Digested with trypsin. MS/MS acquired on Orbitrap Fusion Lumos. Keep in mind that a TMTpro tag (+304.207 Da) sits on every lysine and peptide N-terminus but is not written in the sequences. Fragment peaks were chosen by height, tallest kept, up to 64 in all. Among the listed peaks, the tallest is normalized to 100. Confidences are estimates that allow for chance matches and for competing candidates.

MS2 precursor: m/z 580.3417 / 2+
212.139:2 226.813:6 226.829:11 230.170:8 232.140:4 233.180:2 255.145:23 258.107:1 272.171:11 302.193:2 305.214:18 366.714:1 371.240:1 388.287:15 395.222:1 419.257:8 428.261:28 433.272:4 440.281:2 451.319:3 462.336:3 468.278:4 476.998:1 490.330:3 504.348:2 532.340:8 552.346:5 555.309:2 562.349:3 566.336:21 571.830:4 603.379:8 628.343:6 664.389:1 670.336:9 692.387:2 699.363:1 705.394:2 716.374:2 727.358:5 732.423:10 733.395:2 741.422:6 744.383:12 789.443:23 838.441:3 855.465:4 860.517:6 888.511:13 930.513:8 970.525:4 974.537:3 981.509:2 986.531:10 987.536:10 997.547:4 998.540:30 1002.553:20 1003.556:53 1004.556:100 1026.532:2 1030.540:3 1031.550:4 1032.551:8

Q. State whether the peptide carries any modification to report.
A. No.

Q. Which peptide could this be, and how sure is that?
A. NLAEGVPR
Confidence: confident
Other possibilities: none

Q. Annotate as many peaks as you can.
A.
255.145  y2-NH3
258.107  internal-AEG
272.171  y2
305.214  cleaved tag
371.240  y3
419.257  b1
428.261  y4
504.348  a2
532.340  b2
571.830  parent-NH3^2+
603.379  b3
628.343  y6
732.423  b4
741.422  y7
789.443  b5
860.517  a6
888.511  b6

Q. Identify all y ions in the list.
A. y2, y3, y4, y6 and y7.